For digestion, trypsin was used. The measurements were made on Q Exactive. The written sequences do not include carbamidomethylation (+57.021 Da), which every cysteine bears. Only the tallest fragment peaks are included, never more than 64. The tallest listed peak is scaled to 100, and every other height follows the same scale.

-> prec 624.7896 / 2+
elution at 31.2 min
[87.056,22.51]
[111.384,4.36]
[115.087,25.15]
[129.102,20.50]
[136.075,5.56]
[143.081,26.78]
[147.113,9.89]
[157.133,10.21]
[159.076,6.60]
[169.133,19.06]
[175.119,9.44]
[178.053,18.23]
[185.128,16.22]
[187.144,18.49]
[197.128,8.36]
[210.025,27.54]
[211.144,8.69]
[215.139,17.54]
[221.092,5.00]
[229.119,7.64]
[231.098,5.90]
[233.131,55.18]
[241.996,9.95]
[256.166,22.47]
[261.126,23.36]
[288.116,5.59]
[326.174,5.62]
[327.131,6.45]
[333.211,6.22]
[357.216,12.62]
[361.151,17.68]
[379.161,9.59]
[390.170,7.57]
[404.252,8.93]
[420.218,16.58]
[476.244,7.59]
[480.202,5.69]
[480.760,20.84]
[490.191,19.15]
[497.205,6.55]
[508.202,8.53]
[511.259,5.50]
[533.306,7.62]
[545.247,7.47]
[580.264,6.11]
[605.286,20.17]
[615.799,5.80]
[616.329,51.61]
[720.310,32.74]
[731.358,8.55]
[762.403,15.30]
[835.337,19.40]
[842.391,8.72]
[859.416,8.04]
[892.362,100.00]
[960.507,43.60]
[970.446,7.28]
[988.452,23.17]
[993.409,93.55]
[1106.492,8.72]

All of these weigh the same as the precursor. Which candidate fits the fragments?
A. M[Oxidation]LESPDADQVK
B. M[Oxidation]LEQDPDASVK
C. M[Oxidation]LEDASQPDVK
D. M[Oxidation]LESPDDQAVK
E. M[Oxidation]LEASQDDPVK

B, M[Oxidation]LEQDPDASVK.

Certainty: 0.90
Fragment ions: 147.113 -> y1; 333.211 -> y3; 404.252 -> y4; 616.329 -> y6; 731.358 -> y7; 859.416 -> y8; 988.452 -> y9; 261.126 -> b2; 390.170 -> b3; 129.102 -> y1-H2O; 842.391 -> y8-NH3; 970.446 -> y9-H2O; 197.128 -> b2-CH4SO; 233.131 -> a2